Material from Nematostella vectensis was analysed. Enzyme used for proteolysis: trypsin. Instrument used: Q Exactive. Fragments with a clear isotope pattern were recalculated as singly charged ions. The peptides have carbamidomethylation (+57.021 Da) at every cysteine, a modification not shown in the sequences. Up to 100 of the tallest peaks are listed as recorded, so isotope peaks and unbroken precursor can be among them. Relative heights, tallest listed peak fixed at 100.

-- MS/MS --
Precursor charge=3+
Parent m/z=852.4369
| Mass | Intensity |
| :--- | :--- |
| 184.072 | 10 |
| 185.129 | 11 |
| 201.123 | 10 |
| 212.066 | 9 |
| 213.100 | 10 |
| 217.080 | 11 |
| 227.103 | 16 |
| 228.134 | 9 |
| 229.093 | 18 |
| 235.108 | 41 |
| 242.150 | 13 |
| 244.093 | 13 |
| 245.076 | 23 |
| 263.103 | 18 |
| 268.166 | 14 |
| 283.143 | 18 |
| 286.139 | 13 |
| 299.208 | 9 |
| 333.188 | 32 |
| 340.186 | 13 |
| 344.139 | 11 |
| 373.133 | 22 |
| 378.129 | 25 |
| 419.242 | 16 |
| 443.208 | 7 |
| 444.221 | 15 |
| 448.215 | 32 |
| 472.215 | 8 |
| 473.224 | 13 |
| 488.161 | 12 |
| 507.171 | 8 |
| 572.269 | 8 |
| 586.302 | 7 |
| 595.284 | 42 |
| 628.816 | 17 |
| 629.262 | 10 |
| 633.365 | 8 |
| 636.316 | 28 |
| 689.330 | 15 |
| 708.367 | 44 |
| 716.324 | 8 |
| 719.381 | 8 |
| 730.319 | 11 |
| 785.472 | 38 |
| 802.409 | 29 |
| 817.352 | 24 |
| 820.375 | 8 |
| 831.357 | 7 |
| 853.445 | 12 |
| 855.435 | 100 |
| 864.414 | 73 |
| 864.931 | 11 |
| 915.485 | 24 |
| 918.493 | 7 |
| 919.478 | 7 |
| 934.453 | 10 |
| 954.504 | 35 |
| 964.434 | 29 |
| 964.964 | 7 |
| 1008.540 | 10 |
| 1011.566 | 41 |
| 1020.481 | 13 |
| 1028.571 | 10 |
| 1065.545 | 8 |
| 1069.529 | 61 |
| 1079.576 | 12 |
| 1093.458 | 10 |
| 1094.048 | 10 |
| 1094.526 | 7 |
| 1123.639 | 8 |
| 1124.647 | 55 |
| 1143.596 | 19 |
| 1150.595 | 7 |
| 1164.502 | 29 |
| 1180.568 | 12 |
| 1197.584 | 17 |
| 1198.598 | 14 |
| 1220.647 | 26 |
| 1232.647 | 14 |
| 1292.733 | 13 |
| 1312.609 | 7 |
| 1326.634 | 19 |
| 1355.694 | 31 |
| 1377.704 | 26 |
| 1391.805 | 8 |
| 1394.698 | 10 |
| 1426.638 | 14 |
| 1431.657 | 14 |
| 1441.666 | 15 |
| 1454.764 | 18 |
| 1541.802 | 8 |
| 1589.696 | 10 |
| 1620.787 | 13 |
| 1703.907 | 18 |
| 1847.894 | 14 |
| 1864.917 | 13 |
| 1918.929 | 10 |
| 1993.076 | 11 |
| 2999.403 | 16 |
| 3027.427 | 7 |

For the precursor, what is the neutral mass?
Taking the proton mass 1.00728 off the m/z and then multiplying by 3 gives 2554.289 Da.

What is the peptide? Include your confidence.
LRPSFLAPELPAVAEFSTGEVMGH (confidence 0.99)

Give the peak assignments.
m/z 213.100: y2
m/z 344.139: y3
m/z 443.208: y4
m/z 629.262: y6
m/z 716.324: y14^2
m/z 730.319: y7
m/z 785.472: b7
m/z 817.352: y8
m/z 964.434: y9
m/z 1011.566: b9
m/z 1093.458: y10
m/z 1124.647: b10
m/z 1164.502: y11
m/z 1292.733: b12
m/z 1391.805: b13
m/z 1431.657: y14

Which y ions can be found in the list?
y2, y3, y4, y6, y7, y8, y9, y10, y11 and y14.

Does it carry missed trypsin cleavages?
Zero missed sites.

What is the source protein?
Trifunctional enzyme subunit beta, mitochondrial (NEMVEDRAFT_v1g120584, A7SJI9), residues 164 to 187.